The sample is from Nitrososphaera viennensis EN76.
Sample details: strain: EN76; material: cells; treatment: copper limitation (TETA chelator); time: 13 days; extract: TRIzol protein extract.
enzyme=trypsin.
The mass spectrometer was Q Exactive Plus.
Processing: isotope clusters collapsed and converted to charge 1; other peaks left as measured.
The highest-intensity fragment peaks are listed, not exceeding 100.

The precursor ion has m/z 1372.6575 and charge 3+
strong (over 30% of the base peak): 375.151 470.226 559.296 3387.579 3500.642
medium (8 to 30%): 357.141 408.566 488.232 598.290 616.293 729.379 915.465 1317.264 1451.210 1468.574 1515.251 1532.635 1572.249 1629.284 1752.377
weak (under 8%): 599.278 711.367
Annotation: 3387.58 [y29]; 559.30 [y5]; 3500.64 [y30]; 470.23 [b5-H2O]; 375.15 [b4]; 616.29 [b6]; 357.14 [b4-H2O]; 598.29 [b6-H2O]; 729.38 [b7]; 488.23 [b5]; 915.47 [y8]; 711.37 [b7-H2O]
Interpretation: SGETLQIMDLETFEVFETSSVEDEIKDKLQDNVNGR
How sure: 60%
Close rivals: something unlisted - 40%
Neutral mass: 4114.951 Da